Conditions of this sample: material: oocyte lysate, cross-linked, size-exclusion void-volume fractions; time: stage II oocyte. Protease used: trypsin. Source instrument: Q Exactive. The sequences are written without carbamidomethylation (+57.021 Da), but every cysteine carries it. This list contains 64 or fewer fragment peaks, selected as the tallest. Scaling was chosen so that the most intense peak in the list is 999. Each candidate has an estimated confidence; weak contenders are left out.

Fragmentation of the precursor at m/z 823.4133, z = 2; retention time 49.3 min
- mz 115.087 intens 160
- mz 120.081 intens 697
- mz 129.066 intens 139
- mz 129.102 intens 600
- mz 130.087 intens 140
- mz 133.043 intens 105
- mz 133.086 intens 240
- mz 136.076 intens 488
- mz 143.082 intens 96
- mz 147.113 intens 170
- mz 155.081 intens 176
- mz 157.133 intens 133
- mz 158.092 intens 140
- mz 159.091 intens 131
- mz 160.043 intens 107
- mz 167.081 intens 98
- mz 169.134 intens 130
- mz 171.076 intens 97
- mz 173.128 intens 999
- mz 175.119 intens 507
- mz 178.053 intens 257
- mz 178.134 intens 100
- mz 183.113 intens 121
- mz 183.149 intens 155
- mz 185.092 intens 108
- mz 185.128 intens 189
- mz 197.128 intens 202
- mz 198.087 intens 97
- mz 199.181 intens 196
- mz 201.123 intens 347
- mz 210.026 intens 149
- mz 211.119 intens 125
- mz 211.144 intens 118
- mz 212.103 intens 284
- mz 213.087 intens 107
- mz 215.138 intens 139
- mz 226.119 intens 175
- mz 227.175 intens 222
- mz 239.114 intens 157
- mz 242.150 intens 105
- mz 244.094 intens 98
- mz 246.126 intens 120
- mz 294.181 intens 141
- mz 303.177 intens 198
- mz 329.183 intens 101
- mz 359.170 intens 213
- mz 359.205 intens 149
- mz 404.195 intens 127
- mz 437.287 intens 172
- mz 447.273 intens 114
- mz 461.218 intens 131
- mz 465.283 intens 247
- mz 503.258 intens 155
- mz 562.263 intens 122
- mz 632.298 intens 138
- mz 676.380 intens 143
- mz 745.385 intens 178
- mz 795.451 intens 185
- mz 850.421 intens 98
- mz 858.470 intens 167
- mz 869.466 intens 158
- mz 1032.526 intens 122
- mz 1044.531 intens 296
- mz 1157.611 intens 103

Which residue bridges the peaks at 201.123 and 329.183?
The observed gap, 128.060, agrees with the residue mass of glutamine (Q), 128.059.

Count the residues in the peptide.
14 residues in total.

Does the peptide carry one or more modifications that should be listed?
Modifications to report: none.

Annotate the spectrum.
immonium C(cam)	133.043
y1-NH3	158.092
a2	173.128
y1	175.119
b2-H2O	183.113
b2	201.123
y2	303.177
b3	329.183
y4	503.258
y5	632.298
y6	745.385
y7	858.470
y9	1044.531
y10	1157.611

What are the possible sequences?
SLQCLGEIIEAEQR
Match confidence: 99%
Close rivals: none close

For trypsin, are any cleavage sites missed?
None.

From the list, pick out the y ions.
y1, y2, y4, y5, y6, y7, y9 and y10.

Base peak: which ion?
The ion a2 gives the peak at m/z 173.128; it corresponds to the first 2 residues (SL), charge 1+, minus CO.

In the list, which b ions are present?
b2 and b3.